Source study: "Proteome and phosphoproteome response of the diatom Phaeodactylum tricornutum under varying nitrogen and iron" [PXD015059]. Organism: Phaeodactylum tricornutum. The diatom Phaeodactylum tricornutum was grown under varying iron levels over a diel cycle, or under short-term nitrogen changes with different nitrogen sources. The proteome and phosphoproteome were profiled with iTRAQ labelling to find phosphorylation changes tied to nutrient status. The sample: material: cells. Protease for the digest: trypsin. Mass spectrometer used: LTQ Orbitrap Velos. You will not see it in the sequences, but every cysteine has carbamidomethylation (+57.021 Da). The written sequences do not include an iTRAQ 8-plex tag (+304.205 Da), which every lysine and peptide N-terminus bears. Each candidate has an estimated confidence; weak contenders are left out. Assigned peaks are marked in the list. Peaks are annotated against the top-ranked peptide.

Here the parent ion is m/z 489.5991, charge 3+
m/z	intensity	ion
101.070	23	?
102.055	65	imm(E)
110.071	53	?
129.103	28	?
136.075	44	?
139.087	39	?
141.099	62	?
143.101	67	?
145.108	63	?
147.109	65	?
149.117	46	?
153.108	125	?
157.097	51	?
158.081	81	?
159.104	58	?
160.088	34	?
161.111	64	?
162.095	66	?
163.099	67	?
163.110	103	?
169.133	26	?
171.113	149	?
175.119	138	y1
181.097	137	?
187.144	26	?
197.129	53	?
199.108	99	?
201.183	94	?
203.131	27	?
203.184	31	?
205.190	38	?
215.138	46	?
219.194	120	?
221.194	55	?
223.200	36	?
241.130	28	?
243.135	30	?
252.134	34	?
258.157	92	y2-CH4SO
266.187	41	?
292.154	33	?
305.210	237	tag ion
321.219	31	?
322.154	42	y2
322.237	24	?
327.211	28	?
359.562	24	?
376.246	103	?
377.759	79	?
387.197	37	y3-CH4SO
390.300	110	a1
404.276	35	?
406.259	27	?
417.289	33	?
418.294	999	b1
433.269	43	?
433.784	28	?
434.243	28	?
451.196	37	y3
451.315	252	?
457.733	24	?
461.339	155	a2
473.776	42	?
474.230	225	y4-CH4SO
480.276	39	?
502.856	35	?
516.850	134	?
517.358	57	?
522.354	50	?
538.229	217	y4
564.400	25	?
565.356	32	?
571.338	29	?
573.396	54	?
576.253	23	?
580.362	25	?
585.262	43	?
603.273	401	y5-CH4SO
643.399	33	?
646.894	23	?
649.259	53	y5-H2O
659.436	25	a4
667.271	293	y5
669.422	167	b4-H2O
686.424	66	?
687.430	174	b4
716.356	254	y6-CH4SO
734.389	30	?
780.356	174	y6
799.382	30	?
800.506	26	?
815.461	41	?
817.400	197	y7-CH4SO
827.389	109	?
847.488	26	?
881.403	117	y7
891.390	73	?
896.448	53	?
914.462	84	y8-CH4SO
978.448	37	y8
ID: LAPTLESEM(+15.99)R
Confidence: very strong, 99%
Modifications: oxidation on M9; Calculated monoisotopic mass: 1465.7753 Da; Mass error: +0.1 ppm; Intensity explained: 51%; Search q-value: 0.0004; Protein: Uncharacterized protein (PTTT1_LOCUS2848, A0A8J9SDP8); Location: 325-334; Protein's organism: Phaeodactylum tricornutum; Precursor neutral mass: 1465.775 Da